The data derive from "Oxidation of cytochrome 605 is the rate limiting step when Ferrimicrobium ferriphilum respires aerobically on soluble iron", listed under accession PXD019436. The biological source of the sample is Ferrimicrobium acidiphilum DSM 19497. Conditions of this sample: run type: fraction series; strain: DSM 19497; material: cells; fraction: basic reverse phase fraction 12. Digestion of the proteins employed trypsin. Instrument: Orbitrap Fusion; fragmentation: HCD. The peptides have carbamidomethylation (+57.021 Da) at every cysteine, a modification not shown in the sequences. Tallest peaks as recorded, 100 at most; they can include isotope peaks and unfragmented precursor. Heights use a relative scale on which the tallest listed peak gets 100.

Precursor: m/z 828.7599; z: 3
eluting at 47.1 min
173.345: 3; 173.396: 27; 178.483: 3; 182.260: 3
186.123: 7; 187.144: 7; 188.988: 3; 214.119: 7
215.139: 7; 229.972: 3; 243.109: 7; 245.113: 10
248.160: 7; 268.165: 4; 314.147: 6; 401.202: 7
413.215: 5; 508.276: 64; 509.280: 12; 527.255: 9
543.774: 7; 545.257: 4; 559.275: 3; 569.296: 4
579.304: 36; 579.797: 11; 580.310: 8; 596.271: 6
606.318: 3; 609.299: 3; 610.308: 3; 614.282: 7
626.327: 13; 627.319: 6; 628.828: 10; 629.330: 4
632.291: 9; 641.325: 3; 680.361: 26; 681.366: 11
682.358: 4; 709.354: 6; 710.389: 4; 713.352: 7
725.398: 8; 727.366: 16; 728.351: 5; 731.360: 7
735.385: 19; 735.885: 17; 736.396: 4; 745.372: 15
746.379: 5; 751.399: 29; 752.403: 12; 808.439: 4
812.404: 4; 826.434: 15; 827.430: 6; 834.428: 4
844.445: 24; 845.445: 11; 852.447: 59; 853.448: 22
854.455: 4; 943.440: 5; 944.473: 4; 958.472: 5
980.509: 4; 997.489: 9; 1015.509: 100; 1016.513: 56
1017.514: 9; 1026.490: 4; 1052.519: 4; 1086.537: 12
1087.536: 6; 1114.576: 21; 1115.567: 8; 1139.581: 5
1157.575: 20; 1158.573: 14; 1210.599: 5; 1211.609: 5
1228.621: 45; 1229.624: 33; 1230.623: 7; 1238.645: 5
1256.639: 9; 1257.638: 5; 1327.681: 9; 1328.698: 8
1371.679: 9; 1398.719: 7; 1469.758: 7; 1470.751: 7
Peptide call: ITADGSSIVGGQAVNVYTATAPYTK (99%)
Explained intensity: 76%
Residues the ladder does not order: I1-T2, A3-D4, G5-S6, P22-Y23, T24-K25
Assigned peaks: 1015.509: y9, 508.276: y4, 852.447: y8, 1016.513: y9 13C, 1228.621: y11, 579.304: y5, 1229.624: y11 13C, 751.399: y7, 680.361: y6, 844.445: b9, 853.448: y8 13C, 1114.576: y10, 1157.575: b13, 727.366: b8-H2O, 745.372: b8, 826.434: b9-H2O, 1158.573: b13 13C, 509.280: y4 13C, 752.403: y7 13C, 1086.537: b12, 681.366: y6 13C, 845.445: b9 13C, 1327.681: y12, 1017.514: y9 13C2, 997.489: y9-H2O, 632.291: b7, 1256.639: b14, 580.310: y5 13C, 186.123: int. VN-CO, 1469.758: b16, 614.282: b7-H2O, 1230.623: y11 13C2, 187.144: a2, 215.139: b2, 1470.751: b16 13C, 243.109: int. GGQ, 248.160: y2, 214.119: int. VN, 1398.719: y13, 401.202: b4, 1087.536: b12 13C, 827.430: b9-H2O 13C, 314.147: int. GGQA, 1139.581: b13-H2O, 1257.638: b14 13C, 1238.645: b14-H2O, 746.379: b8 13C, 958.472: b11, 1211.609: y11-NH3, 1210.599: y11-H2O, 413.215: int. QAVN, 854.455: y8 13C2, 268.165: b3-H2O, 834.428: y8-H2O, 545.257: b6, 812.404: y16-NH3++